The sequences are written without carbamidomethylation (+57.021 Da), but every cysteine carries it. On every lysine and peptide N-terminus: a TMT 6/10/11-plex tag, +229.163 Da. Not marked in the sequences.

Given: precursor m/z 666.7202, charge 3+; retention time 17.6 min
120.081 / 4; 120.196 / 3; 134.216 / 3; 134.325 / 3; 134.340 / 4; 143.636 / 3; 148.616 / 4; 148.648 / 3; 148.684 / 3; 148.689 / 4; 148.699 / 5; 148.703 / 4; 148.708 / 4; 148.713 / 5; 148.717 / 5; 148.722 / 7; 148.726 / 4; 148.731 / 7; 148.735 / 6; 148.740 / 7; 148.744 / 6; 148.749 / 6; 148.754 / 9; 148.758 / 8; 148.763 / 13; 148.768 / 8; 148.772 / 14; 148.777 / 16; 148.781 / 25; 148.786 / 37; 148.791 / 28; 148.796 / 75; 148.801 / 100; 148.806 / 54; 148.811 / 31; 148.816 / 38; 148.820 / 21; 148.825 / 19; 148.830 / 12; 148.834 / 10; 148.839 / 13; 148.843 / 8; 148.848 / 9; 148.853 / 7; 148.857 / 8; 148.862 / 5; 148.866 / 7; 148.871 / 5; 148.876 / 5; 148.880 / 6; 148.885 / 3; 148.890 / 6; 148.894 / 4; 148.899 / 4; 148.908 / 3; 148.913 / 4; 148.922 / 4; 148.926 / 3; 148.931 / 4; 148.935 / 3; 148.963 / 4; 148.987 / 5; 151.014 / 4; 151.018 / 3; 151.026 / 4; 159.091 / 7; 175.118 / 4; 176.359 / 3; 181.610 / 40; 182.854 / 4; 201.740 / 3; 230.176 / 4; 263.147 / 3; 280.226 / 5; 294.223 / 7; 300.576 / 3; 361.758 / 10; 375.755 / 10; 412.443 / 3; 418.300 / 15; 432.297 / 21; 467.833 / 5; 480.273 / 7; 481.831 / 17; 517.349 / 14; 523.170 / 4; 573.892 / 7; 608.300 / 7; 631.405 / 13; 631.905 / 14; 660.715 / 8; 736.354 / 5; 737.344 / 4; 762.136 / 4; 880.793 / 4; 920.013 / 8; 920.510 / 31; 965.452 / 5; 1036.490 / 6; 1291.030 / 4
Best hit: KYIVALDQ[Deamidated]GTTSSR (medium, 65%)
Precursor neutral mass: 1997.139 Da
Identified fragments:
mz,ion
175.118,y1
294.223,b1^2
375.755,b2^2
432.297,b3^2
481.831,b4^2
517.349,b5^2
573.892,b6^2
608.300,y6
631.405,b7^2
631.905,b7^2 isotope
660.715,precursor-H2O^3
737.344,y7
965.452,y9
1036.490,y10

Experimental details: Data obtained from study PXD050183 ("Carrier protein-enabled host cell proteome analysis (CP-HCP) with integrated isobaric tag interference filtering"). Organism: Escherichia coli. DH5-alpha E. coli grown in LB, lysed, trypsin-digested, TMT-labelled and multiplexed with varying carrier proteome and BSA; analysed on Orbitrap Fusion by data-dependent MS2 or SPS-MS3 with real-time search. Recorded for this sample: strain: DH5-alpha; material: cell lysate digest; medium: LB broth. The digestion used trypsin. Precursors were fragmented using HCD; instrument: Orbitrap Fusion.